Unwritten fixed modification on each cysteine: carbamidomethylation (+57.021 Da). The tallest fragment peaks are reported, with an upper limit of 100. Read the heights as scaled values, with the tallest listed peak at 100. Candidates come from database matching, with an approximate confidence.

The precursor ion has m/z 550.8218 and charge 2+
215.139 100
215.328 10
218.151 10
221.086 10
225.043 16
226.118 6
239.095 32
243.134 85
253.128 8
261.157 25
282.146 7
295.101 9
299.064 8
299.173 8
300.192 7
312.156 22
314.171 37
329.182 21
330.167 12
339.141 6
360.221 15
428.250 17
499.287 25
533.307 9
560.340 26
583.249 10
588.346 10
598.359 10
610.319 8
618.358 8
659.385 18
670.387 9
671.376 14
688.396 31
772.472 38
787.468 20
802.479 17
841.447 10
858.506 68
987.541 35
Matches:
* IEAVQK(+72.02)VNK - favoured
Precursor neutral mass: 1099.629 Da
Assignments:
215.139  a(2)+
243.134  b(2)+
858.506  y(7)+
314.171  b(3)+
987.541  y(8)+
688.396  y(5)+
560.340  y(4)+
261.157  y(2)+
499.287  int(AVQK(+72.02))
329.182  int(QK(+72.02))
787.468  y(6)+
428.250  int(VQK(+72.02))
360.221  y(3)+
671.376  y(5)-NH3+
299.173  int(AVQ)
300.192  int(K(+72.02)V)

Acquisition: Sample species: Homo sapiens. Sample details: strain: HepG2; material: cells; health: hepatoblastoma; genotype: SIRT1 knockout; extract: lysine lactylation peptide enrichment (pan anti-Kla). Protease used: trypsin. The instrument in this experiment was Q Exactive HF; ions were fragmented by HCD.